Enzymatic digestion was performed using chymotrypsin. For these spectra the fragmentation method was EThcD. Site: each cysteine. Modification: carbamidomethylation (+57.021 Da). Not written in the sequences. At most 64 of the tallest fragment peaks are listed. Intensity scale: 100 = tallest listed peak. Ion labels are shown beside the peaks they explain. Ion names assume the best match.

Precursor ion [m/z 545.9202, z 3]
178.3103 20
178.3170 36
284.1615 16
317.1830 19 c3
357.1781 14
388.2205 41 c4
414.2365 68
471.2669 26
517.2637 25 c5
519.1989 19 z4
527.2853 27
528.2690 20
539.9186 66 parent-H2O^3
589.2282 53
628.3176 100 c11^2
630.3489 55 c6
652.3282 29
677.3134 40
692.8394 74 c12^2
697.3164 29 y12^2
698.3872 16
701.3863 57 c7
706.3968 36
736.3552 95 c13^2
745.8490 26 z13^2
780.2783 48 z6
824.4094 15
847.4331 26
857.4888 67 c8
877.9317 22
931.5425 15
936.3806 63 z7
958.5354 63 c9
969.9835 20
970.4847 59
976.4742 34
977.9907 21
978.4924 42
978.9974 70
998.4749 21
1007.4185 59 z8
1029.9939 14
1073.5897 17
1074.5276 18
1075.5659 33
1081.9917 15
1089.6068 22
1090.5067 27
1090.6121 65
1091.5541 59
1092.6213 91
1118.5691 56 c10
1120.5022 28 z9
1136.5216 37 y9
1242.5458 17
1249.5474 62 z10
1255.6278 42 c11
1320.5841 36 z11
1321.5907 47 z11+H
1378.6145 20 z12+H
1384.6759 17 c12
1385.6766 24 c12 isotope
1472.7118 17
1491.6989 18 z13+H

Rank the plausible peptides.
ELGAEIARTCHESY
Est. probability: 99%

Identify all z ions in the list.
z4, z6, z7, z8, z9, z10, z11 and z13.

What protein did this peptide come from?
Mannosyl-oligosaccharide 1,2-alpha-mannosidase IA (MAN1A1, P33908), residues 499 to 512 (shared; other genes: 1).